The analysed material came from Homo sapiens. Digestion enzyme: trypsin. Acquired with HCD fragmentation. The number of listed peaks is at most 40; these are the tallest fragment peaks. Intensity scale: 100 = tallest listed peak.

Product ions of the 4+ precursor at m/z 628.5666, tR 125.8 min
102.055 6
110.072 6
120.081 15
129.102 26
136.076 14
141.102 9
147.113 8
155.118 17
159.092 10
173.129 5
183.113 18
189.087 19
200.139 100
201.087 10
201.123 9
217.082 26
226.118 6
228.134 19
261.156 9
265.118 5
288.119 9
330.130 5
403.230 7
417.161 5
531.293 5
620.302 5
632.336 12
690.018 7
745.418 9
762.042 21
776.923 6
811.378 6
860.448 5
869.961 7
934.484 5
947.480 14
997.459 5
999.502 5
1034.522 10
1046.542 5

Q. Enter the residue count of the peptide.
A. The peptide is 22 residues long.

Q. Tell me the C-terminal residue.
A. Lysine, symbol K.

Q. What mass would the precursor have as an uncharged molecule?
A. Neutral mass = 4 × (m/z − 1.00728) = 2510.237 Da.

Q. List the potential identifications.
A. NISEAEEWYKSKVSDLTQAANK (secure)

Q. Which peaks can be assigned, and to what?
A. 200.14 (a2), 217.08 (int SE), 129.10 (y1-H2O), 762.04 (y20^3), 189.09 (int SE-CO), 228.13 (b2), 183.11 (int IS-H2O), 947.48 (y9), 136.08 (Imm-Y), 632.34 (y6), 201.09 (int EA), 1034.52 (y18^2), 159.09 (Imm-W), 288.12 (int SEA), 201.12 (int IS), 261.16 (y2), 745.42 (y7), 147.11 (y1), 690.02 (y18^3), 403.23 (y4), 869.96 (y15^2), 102.06 (Imm-E), 776.92 (y14^2), 860.45 (y8), 934.48 (y16^2), 173.13 (int IS-CO), 330.13 (int EAE), 531.29 (y5), 1046.54 (y10), 417.16 (int SEAE)

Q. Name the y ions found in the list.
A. y1, y2, y4, y5, y6, y7, y8, y9, y10, y14, y15, y16, y18 and y20.

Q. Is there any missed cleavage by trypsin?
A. 2: after K10 and K12.

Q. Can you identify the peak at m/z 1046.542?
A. The peak at m/z 1046.542 is the ion y10, which here means the last 10 residues (VSDLTQAANK), charge 1+.

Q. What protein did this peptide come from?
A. Desmin (DES, P17661), residues 288 to 309.